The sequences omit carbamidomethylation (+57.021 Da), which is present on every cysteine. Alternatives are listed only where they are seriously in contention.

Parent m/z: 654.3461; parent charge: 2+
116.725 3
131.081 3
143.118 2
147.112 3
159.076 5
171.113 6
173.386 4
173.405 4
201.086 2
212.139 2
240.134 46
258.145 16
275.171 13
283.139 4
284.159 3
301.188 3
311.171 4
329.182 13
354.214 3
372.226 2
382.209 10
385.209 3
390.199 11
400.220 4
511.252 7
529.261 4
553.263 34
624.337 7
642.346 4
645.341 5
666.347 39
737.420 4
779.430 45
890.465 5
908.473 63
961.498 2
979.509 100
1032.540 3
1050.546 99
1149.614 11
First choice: GTVAAELLYDGAK (99%)
Modifications: none; Molecular formula: C58H94N14O20; Share of listed intensity explained: 96%; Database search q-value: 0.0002; Measured neutral mass: 1306.678 Da; Residues the ladder does not order: G1-T2, G11-A12
Peaks accounted for: y9 979.509, y10 1050.546, y8 908.473, b3-18 240.134, y7 779.430, y6 666.347, y5 553.263, b3 258.145, b4 329.182, y3 275.171, y11 1149.614, y4 390.199, b5-18 382.209, b6-18 511.252, b7-18 624.337, int(VA) 171.113, b2 159.076, y8-18 890.465, precursor-18(2+) 645.341, b4-18 311.171, b5 400.220, b6 529.261, b8-18 737.420, b7 642.346, y1 147.112, a4 301.188, a2 131.081, int(AAEL) 385.209, y10-18 1032.540, y9-18 961.498, int(AE) 201.086, int(VA-28) 143.118, a5 372.226

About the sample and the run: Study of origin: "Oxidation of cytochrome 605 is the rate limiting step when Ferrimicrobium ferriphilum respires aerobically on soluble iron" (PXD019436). Species: Ferrimicrobium acidiphilum DSM 19497. Recorded for this sample: run type: fraction series; strain: DSM 19497; material: cells; fraction: basic reverse phase fraction 07. The digesting enzyme was trypsin. Acquisition: HCD on Orbitrap Fusion.